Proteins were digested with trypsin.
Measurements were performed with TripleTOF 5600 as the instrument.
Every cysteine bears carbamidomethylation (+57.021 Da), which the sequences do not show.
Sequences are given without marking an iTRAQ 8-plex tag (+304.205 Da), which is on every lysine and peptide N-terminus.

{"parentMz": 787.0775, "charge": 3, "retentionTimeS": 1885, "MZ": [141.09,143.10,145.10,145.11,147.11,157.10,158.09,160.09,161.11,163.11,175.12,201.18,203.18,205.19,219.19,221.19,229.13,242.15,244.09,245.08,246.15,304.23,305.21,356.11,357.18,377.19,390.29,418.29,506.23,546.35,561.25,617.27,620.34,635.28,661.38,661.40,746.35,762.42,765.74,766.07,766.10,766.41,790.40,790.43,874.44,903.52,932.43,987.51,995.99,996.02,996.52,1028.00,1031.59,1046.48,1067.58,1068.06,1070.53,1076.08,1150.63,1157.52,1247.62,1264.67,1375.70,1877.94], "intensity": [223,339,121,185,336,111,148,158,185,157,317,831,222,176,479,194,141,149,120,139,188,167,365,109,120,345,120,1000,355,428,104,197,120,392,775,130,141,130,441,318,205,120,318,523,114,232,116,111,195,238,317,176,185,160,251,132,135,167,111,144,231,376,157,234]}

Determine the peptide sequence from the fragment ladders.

Precursor (3+) at m/z 787.0775: neutral mass 2358.211 Da.

Reading from the C-terminal end, the y series starts at water plus a proton (19.018):
y1 175.12: +156.10 = R
y2 246.15: +71.03 = A
y3 377.19: +131.04 = M
y4 506.23: +129.04 = E
y5 635.28: +129.05 = E
y6 1067.58: +432.30 = K(+304.21)
Between the last y ion and the whole peptide (MH+): 1291.64 = a gap (residues unknown)

Beginning at a proton (1.007), read the b ions from the N-terminus:
b1 418.29: +417.28 = L/I with the terminal +304.21
b2 546.35: +128.06 = Q
b3 661.38: +115.03 = D
b4 790.43: +129.05 = E
b5 903.52: +113.09 = L/I
b6 1031.59: +128.07 = Q

Between the cleavages of b 1031.59 and y 1067.58, by the precursor mass: 261.06 = a gap (residues unknown)

That gives LQDELQ<gap 261.06>KEEMAR; these steps do not settle the rest. Mass does not tell L from I, so L stands for either.

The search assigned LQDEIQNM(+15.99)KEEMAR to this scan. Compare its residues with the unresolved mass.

NM(+15.99) accounts for the 261.06 gap (calc. 261.078).
Total: 2358.213 Da calculated, 2358.211 Da from the precursor.

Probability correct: 99%
Peak assignments:
* 158.09 = y1-17
* 175.12 = y1
* 229.13 = y2-17
* 246.15 = y2
* 377.19 = y3
* 390.29 = a1
* 418.29 = b1
* 506.23 = y4
* 546.35 = b2
* 617.27 = y5-18
* 635.28 = y5
* 661.38 = b3
* 765.74 = p-64^3+
* 790.43 = b4
* 903.52 = b5
* 1031.59 = b6
* 1067.58 = y6